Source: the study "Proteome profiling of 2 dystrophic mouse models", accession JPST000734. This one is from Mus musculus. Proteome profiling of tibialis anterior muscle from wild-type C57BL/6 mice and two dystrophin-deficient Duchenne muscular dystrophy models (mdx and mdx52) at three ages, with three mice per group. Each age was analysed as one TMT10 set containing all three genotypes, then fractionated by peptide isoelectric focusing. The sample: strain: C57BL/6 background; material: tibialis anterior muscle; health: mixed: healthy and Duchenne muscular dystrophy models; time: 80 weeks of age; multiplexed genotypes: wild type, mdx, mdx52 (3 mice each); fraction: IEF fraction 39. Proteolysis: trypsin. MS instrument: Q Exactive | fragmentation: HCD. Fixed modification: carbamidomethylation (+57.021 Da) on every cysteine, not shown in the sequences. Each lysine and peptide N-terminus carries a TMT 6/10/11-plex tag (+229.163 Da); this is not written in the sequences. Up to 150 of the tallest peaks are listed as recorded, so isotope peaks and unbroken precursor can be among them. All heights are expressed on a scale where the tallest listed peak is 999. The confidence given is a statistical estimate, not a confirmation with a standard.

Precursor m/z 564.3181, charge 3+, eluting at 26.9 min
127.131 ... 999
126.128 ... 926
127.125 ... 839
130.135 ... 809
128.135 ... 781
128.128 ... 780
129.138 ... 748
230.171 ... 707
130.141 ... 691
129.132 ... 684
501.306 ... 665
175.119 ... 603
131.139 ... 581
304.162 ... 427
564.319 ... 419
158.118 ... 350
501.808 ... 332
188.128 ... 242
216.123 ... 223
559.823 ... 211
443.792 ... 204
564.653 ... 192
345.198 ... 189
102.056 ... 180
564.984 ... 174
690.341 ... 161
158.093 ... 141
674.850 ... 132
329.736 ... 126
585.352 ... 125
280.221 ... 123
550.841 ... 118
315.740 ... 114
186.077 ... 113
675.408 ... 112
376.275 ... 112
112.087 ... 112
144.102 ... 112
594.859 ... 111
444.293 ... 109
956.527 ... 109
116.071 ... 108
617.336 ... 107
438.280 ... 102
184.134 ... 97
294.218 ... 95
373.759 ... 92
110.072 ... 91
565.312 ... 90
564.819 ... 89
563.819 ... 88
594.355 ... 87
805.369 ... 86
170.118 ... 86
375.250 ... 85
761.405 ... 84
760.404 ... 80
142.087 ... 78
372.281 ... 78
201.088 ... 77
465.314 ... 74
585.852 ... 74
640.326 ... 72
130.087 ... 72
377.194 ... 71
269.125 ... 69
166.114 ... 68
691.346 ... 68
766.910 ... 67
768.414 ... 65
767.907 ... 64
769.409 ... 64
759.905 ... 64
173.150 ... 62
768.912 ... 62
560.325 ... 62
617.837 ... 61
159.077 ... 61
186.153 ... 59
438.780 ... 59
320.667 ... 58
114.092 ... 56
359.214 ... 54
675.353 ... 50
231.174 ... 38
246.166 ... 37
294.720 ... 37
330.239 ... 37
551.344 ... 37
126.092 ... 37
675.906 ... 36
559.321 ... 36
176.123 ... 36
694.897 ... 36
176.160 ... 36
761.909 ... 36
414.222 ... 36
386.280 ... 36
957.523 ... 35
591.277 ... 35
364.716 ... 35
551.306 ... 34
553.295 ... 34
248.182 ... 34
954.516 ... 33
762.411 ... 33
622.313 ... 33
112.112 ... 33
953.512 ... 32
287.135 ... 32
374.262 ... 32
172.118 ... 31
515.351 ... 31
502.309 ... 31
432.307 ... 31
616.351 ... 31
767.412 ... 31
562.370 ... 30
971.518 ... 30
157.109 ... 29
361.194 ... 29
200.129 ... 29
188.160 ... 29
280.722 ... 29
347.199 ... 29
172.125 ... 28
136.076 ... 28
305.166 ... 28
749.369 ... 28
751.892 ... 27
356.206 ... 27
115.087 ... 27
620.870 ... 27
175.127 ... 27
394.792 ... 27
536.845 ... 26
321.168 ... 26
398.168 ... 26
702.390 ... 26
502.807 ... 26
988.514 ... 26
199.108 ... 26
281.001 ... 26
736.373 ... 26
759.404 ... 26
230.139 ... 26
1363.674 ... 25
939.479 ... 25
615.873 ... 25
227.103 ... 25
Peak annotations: 175.119 y1 +R, 304.162 y2 +E, 591.277 y5 +SAE, 690.341 y6 +V, 805.369 y7 +D, 294.218 b1++ +K, 329.736 b2++ +A, 386.280 b3++ +L, 443.792 b4++ +D, 501.306 b5++ +D, 550.841 b6++ +V, 594.355 b7++ +S, 157.109 y1-H2O, 158.093 y1-NH3, 287.135 y2-NH3, 585.352 b7-H2O++, 620.870 b8-H2O++, 564.319 precursor+++, 102.056 E immonium, 112.087 R-NH3 immonium, 230.171 cleaved tag, 126.128 reporter, 127.125 reporter, 127.131 reporter, 128.128 reporter, 128.135 reporter, 129.132 reporter, 129.138 reporter, 130.135 reporter, 130.141 reporter, 131.139 reporter, 176.123 y1 13C, 231.174 cleaved tag 13C, 294.720 b1++ 13C, 305.166 y2 13C, 330.239 b2++ 13C, 444.293 b4++ 13C, 501.808 b5++ 13C, 502.309 b5++ 13C2, 502.807 b5++ 13C3, 551.344 b6++ 13C, 564.653 precursor+++ 13C, 564.984 precursor+++ 13C2, 585.852 b7-H2O++ 13C, 594.859 b7++ 13C, 691.346 y6 13C
Peptide: KALDDVSAEER
Confidence: 0.99
Mods: only the fixed ones; Molecular formula: C66[13C]8H125N17[15N]2O25; Intensity explained: 67%; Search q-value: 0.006; From protein: Obscurin (Obscn, A2AAJ9); Measured neutral mass: 1689.932 Da; Termini: one end was not made by the enzyme; Order not shown by the fragments: A8-E9